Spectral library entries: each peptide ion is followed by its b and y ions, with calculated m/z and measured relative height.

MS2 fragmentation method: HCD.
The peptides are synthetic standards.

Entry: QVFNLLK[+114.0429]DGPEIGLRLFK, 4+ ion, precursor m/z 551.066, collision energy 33
<pre>
147.113/21 = y1
228.134/12 = b2
294.181/9 = y2
358.222/6 = y9^3
367.240/9 = y6^2
375.203/15 = b3
423.782/15 = y7^2
489.246/12 = b4
496.284/34 = y12^3
533.979/22 = y13^3
536.829/33 = y9^2
563.366/11 = y4
565.340/75 = y10^2
571.673/7 = y14^3
602.330/14 = b5
622.854/100 = y11^2
676.450/8 = y5
715.414/20 = b6
733.472/71 = y6
743.922/81 = y12^2
800.464/35 = y13^2
846.556/30 = y7
857.007/10 = y14^2
914.028/6 = y15^2
975.599/10 = y8
1129.673/20 = y10
1244.700/8 = y11
</pre>

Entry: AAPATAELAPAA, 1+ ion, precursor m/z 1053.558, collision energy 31
<pre>
240.134/13 = b3
258.145/42 = y3
311.171/10 = b4
329.182/11 = y4
412.219/23 = b5
483.256/23 = b6
612.299/58 = b7
725.383/100 = b8
796.420/34 = b9
893.473/3 = b10
</pre>

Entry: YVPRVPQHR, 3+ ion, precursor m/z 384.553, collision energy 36
<pre>
175.119/44 = y1
263.139/3 = b2
269.148/3 = y4^2
312.178/7 = y2
396.733/5 = y6^2
440.236/4 = y3
445.259/100 = y7^2
494.794/7 = y8^2
537.289/42 = y4
636.358/23 = y5
</pre>

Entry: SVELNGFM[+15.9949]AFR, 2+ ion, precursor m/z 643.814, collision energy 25
<pre>
175.119/13 = y1
187.108/66 = b2
316.150/66 = b3
322.187/10 = y2
393.224/15 = y3
429.234/16 = b4
429.700/12 = y7^2
486.242/12 = y8^2
540.260/19 = y4
543.277/8 = b5
550.763/17 = y9^2
600.299/3 = b6
687.328/15 = y5
744.350/61 = y6
858.393/100 = y7
971.477/58 = y8
1100.519/55 = y9
</pre>

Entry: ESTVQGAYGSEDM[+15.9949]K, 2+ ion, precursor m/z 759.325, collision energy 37
<pre>
147.113/22 = y1
217.082/36 = b2
294.148/100 = y2
318.130/50 = b3
409.175/42 = y3
417.198/10 = b4
423.171/4 = y7^2
538.218/20 = y4
625.250/26 = y5
682.271/72 = y6
845.335/54 = y7
916.372/16 = y8
973.393/70 = y9
1101.452/16 = y10
1200.520/6 = y11
</pre>

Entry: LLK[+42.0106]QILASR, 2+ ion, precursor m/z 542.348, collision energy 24
<pre>
175.119/4 = y1
227.175/24 = b2
262.151/14 = y2
333.188/29 = y3
397.281/43 = b3
429.264/100 = y7^2
446.272/34 = y4
485.806/34 = y8^2
525.340/15 = b4
559.356/30 = y5
638.424/12 = b5
687.415/58 = y6
751.508/7 = b6
822.545/3 = b7
857.520/51 = y7
909.577/1 = b8
970.604/3 = y8
</pre>

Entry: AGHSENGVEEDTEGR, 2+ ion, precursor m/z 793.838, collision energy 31
<pre>
175.119/5 = y1
232.140/30 = y2
266.125/76 = b3
353.157/31 = b4
361.183/5 = y3
462.231/43 = y4
482.199/13 = b5
577.258/13 = y5
596.242/16 = b6
653.264/7 = b7
706.300/19 = y6
729.808/66 = y13^2
752.332/15 = b8
758.319/10 = y14^2
835.343/44 = y7
881.375/7 = b9
934.411/12 = y8
991.433/53 = y9
1105.476/57 = y10
1125.444/7 = b11
1234.518/47 = y11
1321.550/100 = y12
</pre>

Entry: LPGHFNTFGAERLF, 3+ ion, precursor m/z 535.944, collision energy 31
<pre>
166.086/1 = y1
211.144/2 = b2
318.179/3 = y5^2
333.672/4 = b6^2
346.690/1 = y6^2
384.195/4 = b7^2
405.224/3 = b4
420.224/2 = y7^2
435.271/10 = y3
486.240/1 = b9^2
552.293/2 = b5
564.314/21 = y4
635.351/15 = y5
666.336/8 = b6
669.833/6 = y11^2
692.373/100 = y6
698.344/5 = y12^2
746.870/25 = y13^2
767.383/13 = b7
839.441/16 = y7
914.452/2 = b8
940.489/4 = y8
971.473/3 = b9
1054.532/3 = y9
1201.600/3 = y10
</pre>

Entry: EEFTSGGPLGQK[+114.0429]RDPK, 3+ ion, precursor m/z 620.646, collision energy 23
<pre>
147.113/2 = y1
244.166/66 = y2
259.092/21 = b2
406.161/4 = b3
471.759/2 = y7^2
507.209/1 = b4
576.828/6 = y9^2
605.339/11 = y10^2
633.849/62 = y11^2
677.365/100 = y12^2
727.889/74 = y13^2
801.423/61 = y14^2
808.887/16 = b14^2
865.945/3 = y15^2
</pre>